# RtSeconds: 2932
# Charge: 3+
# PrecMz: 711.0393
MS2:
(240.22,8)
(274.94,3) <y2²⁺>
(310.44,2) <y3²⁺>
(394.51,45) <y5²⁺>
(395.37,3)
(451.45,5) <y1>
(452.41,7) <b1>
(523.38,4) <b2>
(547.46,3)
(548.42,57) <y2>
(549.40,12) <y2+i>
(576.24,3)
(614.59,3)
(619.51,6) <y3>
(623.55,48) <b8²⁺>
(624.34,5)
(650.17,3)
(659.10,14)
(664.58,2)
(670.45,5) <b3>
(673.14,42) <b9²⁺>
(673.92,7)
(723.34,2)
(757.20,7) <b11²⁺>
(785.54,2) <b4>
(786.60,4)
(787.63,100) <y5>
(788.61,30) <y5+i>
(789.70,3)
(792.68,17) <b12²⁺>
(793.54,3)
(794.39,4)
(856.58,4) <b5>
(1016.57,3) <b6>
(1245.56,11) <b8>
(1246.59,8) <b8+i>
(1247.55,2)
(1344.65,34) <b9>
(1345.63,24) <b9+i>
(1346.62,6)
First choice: (itraq8)-FAFDAC(cam)NDVPAAPK(itraq8), probability 99%
Mods: an iTRAQ 8-plex tag on the N-terminus, carbamidomethylation on C6 and an iTRAQ 8-plex tag on K14 | Elemental formula: C82[13C]14H147N23[15N]2O27S | Theoretical neutral mass: 2130.1029 Da | Precursor error: -3.2 ppm | Bonds covered: 11 of 13 | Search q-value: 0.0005 | Residues the ladder does not order: N7-D8, P10-A11

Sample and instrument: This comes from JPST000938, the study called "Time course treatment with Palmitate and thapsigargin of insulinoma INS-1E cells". This sample is of Rattus rattus origin. Sample details: material: INS-1E insulinoma cells; strain: INS-1E. Protein digestion was performed with trypsin. Tandem mass spectra were obtained on LTQ Orbitrap Velos by means of CID fragmentation. Low-resolution MS/MS; allow 0.5 m/z on fragment masses.